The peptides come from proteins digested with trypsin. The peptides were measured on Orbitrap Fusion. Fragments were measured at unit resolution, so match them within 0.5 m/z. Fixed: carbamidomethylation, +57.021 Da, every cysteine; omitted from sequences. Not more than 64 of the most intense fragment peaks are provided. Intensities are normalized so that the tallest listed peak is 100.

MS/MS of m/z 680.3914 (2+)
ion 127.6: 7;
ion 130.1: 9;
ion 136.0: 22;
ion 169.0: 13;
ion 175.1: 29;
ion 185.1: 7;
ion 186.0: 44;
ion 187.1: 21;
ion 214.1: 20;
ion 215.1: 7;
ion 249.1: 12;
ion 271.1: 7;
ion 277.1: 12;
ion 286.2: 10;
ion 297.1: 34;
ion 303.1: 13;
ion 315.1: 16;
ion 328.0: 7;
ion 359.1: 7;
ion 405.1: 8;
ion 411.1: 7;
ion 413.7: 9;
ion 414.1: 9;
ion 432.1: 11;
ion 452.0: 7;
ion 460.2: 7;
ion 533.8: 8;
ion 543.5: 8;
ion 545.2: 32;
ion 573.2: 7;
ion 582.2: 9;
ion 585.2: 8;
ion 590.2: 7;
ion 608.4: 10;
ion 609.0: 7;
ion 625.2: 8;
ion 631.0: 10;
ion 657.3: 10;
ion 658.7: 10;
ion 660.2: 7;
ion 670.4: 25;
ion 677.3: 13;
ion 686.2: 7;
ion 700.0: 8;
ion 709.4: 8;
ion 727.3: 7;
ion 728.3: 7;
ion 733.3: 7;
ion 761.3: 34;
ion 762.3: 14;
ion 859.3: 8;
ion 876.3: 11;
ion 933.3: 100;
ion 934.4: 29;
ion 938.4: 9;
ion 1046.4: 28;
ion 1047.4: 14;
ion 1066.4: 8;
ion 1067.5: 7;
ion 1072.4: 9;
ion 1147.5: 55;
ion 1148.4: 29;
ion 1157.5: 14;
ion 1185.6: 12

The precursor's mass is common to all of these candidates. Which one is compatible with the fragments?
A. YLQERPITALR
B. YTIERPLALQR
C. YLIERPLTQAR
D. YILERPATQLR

A; YLQERPITALR.

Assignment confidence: confident
Fragment assignments: y1+ = 175.1; y6+ = 670.4; b2+ = 277.1; b10+ = 1185.6; a2+ = 249.1; b9+ = 1072.4; y7++ = 413.7; b3+ = 405.1; y2-NH3+ = 271.1; y5+ = 573.2; y3+ = 359.1; y4+ = 460.2